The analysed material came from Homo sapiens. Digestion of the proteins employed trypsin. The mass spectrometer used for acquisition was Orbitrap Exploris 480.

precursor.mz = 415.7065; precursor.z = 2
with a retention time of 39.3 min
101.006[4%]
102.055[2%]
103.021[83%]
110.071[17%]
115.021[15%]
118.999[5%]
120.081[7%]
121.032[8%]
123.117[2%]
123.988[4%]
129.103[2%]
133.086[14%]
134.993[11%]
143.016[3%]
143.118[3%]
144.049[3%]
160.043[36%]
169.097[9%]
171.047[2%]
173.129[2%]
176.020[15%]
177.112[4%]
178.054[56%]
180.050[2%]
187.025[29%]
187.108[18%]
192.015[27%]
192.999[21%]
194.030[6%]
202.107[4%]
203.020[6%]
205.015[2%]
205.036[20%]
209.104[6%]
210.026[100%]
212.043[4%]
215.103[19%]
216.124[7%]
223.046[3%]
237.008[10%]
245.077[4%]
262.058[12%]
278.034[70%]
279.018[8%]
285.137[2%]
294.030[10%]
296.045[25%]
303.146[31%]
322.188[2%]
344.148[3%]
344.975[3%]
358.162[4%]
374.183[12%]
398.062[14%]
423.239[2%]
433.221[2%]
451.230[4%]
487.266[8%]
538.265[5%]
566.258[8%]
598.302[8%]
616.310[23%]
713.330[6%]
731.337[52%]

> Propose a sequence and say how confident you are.
VDELAHF
Posterior probability: 99%
Other contenders: none found

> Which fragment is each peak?
102.055,immonium E
110.071,immonium H
120.081,immonium F
187.108,a2
215.103,b2
285.137,y2-H2O
303.146,y2
322.188,internal LAH
344.148,b3
358.162,internal DEL
374.183,y3
451.230,internal ELAH
487.266,y4
598.302,y5-H2O
616.310,y5
713.330,y6-H2O
731.337,y6